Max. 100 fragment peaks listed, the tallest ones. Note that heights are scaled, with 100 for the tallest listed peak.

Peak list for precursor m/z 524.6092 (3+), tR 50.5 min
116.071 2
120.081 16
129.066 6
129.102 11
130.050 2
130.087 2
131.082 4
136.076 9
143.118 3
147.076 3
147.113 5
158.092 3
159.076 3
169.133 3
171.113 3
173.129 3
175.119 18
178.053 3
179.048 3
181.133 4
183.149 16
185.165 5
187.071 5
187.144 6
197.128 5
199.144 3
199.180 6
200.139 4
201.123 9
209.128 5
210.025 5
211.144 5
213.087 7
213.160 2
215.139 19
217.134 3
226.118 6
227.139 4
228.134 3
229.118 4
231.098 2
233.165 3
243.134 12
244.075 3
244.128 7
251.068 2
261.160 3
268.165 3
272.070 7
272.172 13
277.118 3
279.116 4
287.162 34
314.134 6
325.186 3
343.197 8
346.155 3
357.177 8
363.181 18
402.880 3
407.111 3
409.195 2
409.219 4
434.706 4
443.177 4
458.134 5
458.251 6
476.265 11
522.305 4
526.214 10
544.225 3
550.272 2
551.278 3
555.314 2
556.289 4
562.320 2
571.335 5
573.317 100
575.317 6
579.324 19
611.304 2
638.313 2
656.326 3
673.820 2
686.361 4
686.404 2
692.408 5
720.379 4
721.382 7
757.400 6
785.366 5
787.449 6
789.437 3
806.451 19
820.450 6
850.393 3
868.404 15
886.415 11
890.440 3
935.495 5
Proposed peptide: none found

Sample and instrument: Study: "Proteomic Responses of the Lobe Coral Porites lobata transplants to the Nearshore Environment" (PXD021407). organism=Porites lobata. The proteins had been digested by trypsin. Spectra were recorded on Q Exactive using HCD fragmentation.